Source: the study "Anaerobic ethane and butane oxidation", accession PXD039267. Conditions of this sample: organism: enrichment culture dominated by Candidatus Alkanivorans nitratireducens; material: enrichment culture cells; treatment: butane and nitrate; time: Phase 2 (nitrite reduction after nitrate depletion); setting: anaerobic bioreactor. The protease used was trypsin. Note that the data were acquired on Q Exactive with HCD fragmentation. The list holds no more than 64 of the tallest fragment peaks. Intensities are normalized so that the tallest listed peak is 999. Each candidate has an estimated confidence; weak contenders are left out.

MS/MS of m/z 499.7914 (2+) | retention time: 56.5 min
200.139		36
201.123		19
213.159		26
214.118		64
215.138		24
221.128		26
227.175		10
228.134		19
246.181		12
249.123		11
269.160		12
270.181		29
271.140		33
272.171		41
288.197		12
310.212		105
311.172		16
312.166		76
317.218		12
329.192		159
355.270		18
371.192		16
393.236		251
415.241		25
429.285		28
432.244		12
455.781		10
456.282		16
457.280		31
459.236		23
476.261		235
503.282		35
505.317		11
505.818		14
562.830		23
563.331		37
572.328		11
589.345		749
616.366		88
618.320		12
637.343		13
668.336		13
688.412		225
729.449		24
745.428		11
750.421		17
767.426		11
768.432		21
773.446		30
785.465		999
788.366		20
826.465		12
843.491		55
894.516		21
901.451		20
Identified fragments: 329.192 is y3; 476.261 is y4; 589.345 is y5; 688.412 is y6; 785.465 is y7; 393.236 is y7++; 214.118 is b2; 311.172 is b3; 312.166 is y3-NH3; 459.236 is y4-NH3; 768.432 is y7-NH3; 505.317 is b5-H2O; 750.421 is b7-NH3; 213.159 is int VL; 310.212 is int PVL; 457.280 is int PVLF
Sequences that fit:
1) NVPVLFPGR (0.99)
Modified residues: none
Chemical formula: C47H75N13O11
Theoretical neutral mass: 997.5709 Da
Precursor error: -2.7 ppm
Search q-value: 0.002
Precursor neutral mass: 997.568 Da
Order not shown by the fragments: N1-V2, P7-R9